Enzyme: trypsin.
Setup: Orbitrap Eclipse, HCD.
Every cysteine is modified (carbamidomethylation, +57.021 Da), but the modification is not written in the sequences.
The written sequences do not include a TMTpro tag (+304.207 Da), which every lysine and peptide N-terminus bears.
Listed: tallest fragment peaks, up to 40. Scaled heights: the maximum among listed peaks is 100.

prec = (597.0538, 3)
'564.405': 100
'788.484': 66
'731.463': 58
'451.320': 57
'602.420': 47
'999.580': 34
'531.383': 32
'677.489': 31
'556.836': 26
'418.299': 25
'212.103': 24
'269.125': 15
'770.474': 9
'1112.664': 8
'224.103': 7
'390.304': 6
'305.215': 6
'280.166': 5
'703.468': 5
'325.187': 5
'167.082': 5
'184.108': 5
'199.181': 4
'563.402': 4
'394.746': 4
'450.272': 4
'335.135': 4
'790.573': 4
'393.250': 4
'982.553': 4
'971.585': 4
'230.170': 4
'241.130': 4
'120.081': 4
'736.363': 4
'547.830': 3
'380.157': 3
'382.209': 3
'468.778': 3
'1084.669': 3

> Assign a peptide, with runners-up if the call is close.
ILAEGPNLIIK
Chance of being right: 0.99

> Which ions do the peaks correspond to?
y2 at 564.405 | b5 at 788.484 | b4 at 731.463 | y1 at 451.320 | b3 at 602.420 | b7 at 999.580 | b2 at 531.383 | y3 at 677.489 | b1 at 418.299 | int PN at 212.103 | int GPN at 269.125 | b5-H2O at 770.474 | b8 at 1112.664 | a1 at 390.304 | whole tag at 305.215 | a4 at 703.468 | int PNL at 325.187 | int PN-CO at 184.108 | y4 at 790.573 | b7-NH3 at 982.553 | a7 at 971.585 | int GPNL at 382.209 | a8 at 1084.669

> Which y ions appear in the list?
y1, y2, y3 and y4.

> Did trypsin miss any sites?
Zero missed sites.